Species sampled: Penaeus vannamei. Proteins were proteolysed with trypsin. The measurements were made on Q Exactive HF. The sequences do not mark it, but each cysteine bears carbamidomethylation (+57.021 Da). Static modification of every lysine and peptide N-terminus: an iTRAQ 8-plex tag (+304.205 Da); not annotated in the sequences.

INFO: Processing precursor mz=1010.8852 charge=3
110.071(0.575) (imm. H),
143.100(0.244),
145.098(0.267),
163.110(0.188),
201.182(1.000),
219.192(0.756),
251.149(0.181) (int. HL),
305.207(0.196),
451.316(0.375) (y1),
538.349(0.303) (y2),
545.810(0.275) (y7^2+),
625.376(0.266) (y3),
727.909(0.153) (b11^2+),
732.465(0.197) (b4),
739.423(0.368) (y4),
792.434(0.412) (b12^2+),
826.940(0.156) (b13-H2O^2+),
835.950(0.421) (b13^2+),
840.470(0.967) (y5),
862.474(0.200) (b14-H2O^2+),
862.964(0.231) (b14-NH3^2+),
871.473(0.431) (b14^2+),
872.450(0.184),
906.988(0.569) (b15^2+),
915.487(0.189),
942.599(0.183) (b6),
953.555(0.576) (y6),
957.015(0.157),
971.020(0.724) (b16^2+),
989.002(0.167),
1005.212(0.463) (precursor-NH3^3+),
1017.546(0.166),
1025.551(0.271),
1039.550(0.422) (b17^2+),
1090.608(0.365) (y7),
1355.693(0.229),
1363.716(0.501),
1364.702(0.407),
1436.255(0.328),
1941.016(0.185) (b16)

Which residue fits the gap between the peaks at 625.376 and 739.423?
Spacing 114.047 -> asparagine (N), residue mass 114.043.

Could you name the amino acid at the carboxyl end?
Lysine, i.e. K.

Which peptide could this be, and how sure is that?
GTLRPLPGETQESAAQHLTNSSK - almost certain

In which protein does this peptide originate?
Talin-1 (C7M84_017128, A0A423SL60), residues 791 to 813.

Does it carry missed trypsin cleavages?
There are none.

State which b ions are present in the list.
b4, b6, b11, b12, b13, b14, b15, b16 and b17.

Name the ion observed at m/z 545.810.
m/z 545.810 is labelled y7^2+, which refers to the last 7 residues (HLTNSSK), charge 2+.